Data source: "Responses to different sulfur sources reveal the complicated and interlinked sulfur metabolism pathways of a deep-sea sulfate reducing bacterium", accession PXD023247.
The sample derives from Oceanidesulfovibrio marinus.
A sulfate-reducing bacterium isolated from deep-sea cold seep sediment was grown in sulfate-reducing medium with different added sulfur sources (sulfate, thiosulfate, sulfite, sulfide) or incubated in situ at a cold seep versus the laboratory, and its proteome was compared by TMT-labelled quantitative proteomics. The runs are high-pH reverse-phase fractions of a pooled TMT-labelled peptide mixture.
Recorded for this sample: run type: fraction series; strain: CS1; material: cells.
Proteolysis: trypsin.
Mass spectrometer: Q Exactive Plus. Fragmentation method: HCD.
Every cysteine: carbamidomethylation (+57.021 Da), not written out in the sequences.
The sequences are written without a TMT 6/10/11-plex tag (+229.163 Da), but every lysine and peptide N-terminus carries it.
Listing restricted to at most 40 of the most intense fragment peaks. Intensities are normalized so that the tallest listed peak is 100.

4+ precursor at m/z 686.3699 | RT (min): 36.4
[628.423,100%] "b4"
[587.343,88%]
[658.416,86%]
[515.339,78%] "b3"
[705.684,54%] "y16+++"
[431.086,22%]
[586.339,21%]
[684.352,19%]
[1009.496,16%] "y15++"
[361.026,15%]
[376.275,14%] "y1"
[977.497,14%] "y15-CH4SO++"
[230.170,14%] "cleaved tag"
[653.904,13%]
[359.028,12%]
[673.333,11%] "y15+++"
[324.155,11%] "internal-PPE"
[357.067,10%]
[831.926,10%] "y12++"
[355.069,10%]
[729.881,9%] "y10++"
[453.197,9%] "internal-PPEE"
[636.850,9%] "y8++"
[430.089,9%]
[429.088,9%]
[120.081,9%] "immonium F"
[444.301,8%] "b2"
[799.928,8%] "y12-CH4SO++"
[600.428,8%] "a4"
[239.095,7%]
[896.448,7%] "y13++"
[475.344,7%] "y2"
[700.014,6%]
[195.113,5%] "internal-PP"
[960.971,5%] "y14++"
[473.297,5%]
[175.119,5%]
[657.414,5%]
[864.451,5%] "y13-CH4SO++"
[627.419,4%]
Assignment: TLAIPPEEGFGEHREDM(+15.99)IVK [99%]
Modifications: oxidation on M17
Molecular formula: C116[13C]8H198N28[15N]2O37S
Intensity explained: 54%
Neutral mass: 2741.450 Da
Residues whose order the peaks leave open: T1-L2, G9-F10, G11-E12, H13-I18